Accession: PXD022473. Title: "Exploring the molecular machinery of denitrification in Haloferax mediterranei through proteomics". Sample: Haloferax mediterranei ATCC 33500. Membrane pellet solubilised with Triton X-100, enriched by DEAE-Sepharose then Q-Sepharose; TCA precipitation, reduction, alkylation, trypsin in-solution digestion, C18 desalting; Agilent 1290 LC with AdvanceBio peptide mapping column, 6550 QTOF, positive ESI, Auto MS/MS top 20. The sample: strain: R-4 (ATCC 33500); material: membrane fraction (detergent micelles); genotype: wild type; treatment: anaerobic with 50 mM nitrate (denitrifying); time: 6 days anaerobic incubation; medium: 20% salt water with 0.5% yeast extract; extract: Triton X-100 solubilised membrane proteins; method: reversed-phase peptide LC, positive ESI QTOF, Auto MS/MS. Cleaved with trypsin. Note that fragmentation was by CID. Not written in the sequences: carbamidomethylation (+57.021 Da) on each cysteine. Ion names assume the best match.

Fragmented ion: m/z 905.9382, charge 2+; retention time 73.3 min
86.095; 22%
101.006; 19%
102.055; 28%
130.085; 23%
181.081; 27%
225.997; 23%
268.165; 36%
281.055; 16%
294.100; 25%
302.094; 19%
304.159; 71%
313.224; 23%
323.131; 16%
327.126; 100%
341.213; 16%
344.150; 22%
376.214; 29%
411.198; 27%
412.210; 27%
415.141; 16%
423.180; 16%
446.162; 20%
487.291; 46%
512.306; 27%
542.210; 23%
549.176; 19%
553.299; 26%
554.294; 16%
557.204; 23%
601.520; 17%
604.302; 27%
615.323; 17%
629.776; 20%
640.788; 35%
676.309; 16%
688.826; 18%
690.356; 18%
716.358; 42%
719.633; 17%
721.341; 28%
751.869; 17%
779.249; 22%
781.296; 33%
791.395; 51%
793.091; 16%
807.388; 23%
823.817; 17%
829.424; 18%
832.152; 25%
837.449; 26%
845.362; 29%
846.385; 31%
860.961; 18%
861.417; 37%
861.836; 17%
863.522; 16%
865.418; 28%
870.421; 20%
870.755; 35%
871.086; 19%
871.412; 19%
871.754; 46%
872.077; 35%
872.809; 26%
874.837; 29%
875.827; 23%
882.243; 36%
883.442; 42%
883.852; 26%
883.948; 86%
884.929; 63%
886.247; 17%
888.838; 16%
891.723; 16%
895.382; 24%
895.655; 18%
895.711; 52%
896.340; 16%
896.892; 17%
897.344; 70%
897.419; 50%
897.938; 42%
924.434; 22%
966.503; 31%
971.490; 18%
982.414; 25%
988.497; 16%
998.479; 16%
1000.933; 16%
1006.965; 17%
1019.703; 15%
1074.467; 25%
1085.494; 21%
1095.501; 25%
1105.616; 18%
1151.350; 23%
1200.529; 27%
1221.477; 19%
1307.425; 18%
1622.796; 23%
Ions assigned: 86.095 [imm L/I]; 102.055 [imm E]; 304.159 [y2]; 327.126 [b3]; 423.180 [y7^2]; 553.299 [b5]; 716.358 [b6]; 791.395 [y13^2]; 845.362 [y7]; 897.419 [precursor-NH3^2]; 966.503 [b8]; 982.414 [y8]; 1095.501 [y9]
Candidate: (+43.01)-GEPLLYLHPEDAEER
Confidence in the match: 85%
Also possible: anything else (15%)
Modified residues: carbamylation on the N-terminus; Theoretical neutral mass: 1809.8533 Da; Error: +4.7 ppm; Bond coverage: 7 of 14; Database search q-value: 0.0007; Taxon: Haloferax mediterranei